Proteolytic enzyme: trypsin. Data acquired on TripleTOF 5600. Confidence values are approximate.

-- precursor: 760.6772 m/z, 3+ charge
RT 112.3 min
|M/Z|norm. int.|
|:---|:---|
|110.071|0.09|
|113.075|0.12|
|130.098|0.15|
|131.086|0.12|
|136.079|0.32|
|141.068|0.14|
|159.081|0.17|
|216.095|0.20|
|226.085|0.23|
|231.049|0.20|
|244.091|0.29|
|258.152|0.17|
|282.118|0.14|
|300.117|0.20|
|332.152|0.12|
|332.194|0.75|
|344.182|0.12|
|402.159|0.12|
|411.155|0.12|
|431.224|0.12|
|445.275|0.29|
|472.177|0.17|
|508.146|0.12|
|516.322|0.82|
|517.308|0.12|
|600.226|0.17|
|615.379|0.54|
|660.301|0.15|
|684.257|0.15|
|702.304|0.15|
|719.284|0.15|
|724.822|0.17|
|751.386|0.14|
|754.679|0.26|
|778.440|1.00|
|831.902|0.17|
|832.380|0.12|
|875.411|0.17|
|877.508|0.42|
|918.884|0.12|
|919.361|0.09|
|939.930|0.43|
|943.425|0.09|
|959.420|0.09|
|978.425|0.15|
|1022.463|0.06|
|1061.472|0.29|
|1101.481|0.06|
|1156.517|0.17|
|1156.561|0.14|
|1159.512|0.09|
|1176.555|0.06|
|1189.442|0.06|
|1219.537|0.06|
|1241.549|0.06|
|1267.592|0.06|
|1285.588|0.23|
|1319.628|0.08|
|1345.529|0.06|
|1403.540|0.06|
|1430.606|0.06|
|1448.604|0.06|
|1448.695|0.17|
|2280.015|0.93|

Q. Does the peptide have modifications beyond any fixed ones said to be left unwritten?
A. Yes. On the peptide: glutathionylation on C10.

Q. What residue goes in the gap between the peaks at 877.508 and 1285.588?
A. Observed difference: 408.080. Matching residue: cysteine (C) with glutathionylation. Residue mass: 408.077.

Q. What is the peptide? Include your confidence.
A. GTNESETLYC[Glutathione]VYVAIGQK (prob. 90%)

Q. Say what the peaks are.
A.
b2-H2O	141.07
int NE	244.09
y3	332.19
int ETL	344.18
b4	402.16
y4	445.28
y5	516.32
b6-H2O	600.23
y6	615.38
b7	719.28
y10++	724.82
prec-H2O+++	754.68
y7	778.44
y12++	831.90
b8	832.38
y8	877.51
y14++	939.93
y16++	1061.47
y9	1285.59
prec	2280.02